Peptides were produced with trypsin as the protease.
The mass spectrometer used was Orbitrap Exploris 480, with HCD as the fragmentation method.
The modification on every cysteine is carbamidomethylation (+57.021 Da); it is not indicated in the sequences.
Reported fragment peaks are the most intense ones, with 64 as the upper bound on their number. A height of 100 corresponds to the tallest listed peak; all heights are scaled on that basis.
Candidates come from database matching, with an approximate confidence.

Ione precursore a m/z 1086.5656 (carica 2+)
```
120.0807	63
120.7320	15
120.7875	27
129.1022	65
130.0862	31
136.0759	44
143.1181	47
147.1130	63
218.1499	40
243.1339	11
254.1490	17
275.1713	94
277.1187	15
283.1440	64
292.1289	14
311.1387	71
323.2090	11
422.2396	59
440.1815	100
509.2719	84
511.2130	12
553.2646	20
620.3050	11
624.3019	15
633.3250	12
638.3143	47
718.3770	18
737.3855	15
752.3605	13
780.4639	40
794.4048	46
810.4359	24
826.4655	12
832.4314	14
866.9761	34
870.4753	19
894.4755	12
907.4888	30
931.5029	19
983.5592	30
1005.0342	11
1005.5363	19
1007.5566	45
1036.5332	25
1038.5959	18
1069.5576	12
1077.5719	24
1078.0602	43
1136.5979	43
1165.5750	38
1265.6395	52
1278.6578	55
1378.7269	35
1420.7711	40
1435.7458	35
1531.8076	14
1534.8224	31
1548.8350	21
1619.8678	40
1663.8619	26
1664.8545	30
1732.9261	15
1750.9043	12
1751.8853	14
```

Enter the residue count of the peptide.
Number of residues: 19.

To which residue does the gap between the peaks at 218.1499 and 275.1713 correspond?
The gap equals 57.0214 and corresponds to glycine (G), which has a residue mass of 57.0215.

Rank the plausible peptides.
YFEIAQKLEELGVETFGAK
Probability correct: 99%

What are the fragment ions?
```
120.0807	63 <immonium F>
120.7320	15 <unassigned>
120.7875	27 <unassigned>
129.1022	65 <y(1)-H2O>
130.0862	31 <y(1)-NH3>
136.0759	44 <immonium Y>
143.1181	47 <unassigned>
147.1130	63 <y(1)>
218.1499	40 <y(2)>
243.1339	11 <internal-EI>
254.1490	17 <unassigned>
275.1713	94 <y(3)>
277.1187	15 <internal-FE>
283.1440	64 <a(2)>
292.1289	14 <unassigned>
311.1387	71 <b(2)>
323.2090	11 <unassigned>
422.2396	59 <y(4)>
440.1815	100 <b(3)>
509.2719	84 <unassigned>
511.2130	12 <unassigned>
553.2646	20 <b(4)>
620.3050	11 <unassigned>
624.3019	15 <b(5)>
633.3250	12 <unassigned>
638.3143	47 <unassigned>
718.3770	18 <unassigned>
737.3855	15 <unassigned>
752.3605	13 <b(6)>
780.4639	40 <unassigned>
794.4048	46 <unassigned>
810.4359	24 <y(15)²⁺>
826.4655	12 <unassigned>
832.4314	14 <unassigned>
866.9761	34 <y(16)²⁺>
870.4753	19 <unassigned>
894.4755	12 <unassigned>
907.4888	30 <unassigned>
931.5029	19 <y(17)²⁺>
983.5592	30 <unassigned>
1005.0342	11 <y(18)²⁺>
1005.5363	19 <y(18)²⁺+i>
1007.5566	45 <unassigned>
1036.5332	25 <unassigned>
1038.5959	18 <unassigned>
1069.5576	12 <unassigned>
1077.5719	24 <unassigned>
1078.0602	43 <precursor-NH3²⁺>
1136.5979	43 <unassigned>
1165.5750	38 <unassigned>
1265.6395	52 <unassigned>
1278.6578	55 <unassigned>
1378.7269	35 <unassigned>
1420.7711	40 <y(13)>
1435.7458	35 <unassigned>
1531.8076	14 <y(14)-NH3>
1534.8224	31 <unassigned>
1548.8350	21 <y(14)>
1619.8678	40 <y(15)>
1663.8619	26 <unassigned>
1664.8545	30 <unassigned>
1732.9261	15 <unassigned>
1750.9043	12 <b(15)>
1751.8853	14 <unassigned>
```